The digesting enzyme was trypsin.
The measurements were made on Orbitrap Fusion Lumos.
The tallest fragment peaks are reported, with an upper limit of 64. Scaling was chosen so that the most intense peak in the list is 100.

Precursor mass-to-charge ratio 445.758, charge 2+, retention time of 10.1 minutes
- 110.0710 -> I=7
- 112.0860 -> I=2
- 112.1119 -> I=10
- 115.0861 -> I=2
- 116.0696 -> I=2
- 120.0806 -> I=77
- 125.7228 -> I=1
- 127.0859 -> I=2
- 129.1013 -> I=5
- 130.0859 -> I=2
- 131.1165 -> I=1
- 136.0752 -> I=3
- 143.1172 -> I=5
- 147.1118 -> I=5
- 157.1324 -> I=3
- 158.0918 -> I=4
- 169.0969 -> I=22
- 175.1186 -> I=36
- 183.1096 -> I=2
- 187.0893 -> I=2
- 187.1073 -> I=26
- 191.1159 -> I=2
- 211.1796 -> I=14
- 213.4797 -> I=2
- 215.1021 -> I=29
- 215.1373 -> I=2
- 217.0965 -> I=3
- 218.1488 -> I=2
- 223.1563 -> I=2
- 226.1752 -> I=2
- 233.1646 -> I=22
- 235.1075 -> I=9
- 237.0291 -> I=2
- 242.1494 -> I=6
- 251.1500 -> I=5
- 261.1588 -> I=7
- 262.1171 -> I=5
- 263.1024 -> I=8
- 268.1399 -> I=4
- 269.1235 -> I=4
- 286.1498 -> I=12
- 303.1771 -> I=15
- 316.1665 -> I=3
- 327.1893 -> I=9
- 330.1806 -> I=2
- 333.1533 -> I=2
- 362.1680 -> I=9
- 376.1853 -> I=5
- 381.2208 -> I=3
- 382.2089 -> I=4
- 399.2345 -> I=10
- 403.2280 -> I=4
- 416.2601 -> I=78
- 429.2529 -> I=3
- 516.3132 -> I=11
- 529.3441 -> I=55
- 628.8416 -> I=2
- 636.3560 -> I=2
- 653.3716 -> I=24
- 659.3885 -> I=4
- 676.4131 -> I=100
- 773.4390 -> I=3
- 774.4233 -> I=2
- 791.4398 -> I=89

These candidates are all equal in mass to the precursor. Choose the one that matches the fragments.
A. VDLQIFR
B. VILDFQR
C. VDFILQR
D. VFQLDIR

Answer C: VDFILQR. b and y ion matches: 4 for A, 3 for B, 8 for C and 4 for D.

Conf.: 0.99
Peaks accounted for:
ion	m/z
y5	676.4131
y6	791.4398
y3	416.2601
F immonium	120.0806
y4	529.3441
y1	175.1186
b2	215.1021
a2	187.1073
int. FI-CO	233.1646
y2	303.1771
y2-NH3	286.1498
y3-NH3	399.2345
b3	362.1680
int. DF-CO	235.1075
int. DF	263.1024
int. FI	261.1588
int. LQ	242.1494
int. DFI	376.1853
y5-NH3	659.3885
y1-NH3	158.0918
R-NH3 immonium	112.0860